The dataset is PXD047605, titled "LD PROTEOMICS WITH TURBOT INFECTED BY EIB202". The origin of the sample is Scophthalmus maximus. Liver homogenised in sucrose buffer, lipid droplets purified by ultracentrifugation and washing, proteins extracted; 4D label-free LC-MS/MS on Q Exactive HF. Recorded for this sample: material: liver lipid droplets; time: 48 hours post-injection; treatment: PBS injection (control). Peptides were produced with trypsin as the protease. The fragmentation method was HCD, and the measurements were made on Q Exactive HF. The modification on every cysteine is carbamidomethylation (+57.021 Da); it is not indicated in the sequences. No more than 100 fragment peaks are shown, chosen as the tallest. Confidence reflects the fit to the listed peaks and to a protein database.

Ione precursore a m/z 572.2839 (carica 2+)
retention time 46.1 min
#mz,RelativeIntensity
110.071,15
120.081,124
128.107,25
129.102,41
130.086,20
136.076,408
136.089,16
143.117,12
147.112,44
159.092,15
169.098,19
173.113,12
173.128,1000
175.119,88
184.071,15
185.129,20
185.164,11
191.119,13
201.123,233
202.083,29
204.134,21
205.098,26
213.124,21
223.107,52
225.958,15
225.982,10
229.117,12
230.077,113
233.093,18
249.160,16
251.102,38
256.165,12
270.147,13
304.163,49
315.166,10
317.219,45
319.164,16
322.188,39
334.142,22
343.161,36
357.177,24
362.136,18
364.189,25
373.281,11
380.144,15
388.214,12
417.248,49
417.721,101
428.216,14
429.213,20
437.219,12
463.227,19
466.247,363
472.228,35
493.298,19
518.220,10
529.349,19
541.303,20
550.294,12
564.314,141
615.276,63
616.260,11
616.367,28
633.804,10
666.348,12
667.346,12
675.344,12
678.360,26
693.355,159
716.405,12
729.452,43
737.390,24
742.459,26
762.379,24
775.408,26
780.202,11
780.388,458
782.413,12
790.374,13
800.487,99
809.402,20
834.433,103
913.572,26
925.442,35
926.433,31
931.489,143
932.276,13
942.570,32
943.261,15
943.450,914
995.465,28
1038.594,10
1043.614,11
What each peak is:
175.12  y1
304.16  y2
417.25  y3
564.31  y4
693.36  y5
780.39  y6
943.45  y7
472.23  y7(2+)
201.12  b2
364.19  b3
675.34  y5-H2O
762.38  y6-H2O
925.44  y7-H2O
926.43  y7-NH3
463.23  y7-H2O(2+)
173.13  a2
223.11  internal YS-CO
233.09  internal YS-H2O
251.10  internal YS
362.14  internal YSE-H2O
380.14  internal YSE
120.08  imm(F)
136.08  imm(Y)
Assignment: SIYSEFLER, probability 0.90
Modified residues: none
Elemental formula: C52H78N12O17
Theoretical neutral mass: 1142.5608 Da
Intensity explained: 64%
Bonds covered: 7 of 8
Precursor neutral mass: 1142.553 Da
Order taken from the database: S1-I2
Apparently also in the isolation window: NDIAINELIK (2+), giving y1 147.11, b2 230.08, b3 343.16, y3 373.28, y5 616.37, y6 729.45, y7 800.49, y8 913.57